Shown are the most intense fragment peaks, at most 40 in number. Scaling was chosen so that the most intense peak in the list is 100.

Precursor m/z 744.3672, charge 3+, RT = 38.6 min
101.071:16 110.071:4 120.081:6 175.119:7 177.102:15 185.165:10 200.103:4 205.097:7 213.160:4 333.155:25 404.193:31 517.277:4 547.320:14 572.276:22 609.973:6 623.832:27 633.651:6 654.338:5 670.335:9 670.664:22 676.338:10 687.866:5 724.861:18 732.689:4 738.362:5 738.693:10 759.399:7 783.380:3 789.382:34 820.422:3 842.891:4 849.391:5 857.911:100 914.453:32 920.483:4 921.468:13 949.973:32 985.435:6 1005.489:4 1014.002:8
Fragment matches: 175.119 = y1, 547.320 = y5, 759.399 = y7, 623.832 = y11^2+, 724.861 = y13^2+, 789.382 = y14^2+, 857.911 = y15^2+, 914.453 = y16^2+, 949.973 = y17^2+, 633.651 = y17^3+, 1014.002 = y18^2+, 676.338 = y18^3+, 205.097 = b2, 333.155 = b3, 404.193 = b4, 517.277 = b5, 654.338 = b6, 783.380 = b7, 985.435 = b9, 842.891 = b15^2+, 849.391 = y15-NH3^2+, 1005.489 = y18-NH3^2+, 177.102 = a2, 738.362 = prec-H2O^3+, 738.693 = prec-NH3^3+, 200.103 = QA internal, 101.071 = immonium Q, 110.071 = immonium H, 120.081 = immonium F
Potential peptides:
* GFQAIHESDMSLRPDLSTAR | 0.99
Molecular formula: C94H151N29O32S
Calculated mass: 2230.0801 Da
Precursor error: -0.1 ppm
Cleavages seen: 10 of 19
Protein match: Glutamine synthetase (glnA, D6AXW4)
Residues: 56-75
Neutral mass: 2230.080 Da
Order taken from the database: G1-F2, S8-D9, M10-R13, P14-D15, L16-A19

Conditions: Protease: trypsin. The peptide ions were fragmented by HCD; the mass spectrometer was Orbitrap Exploris 480.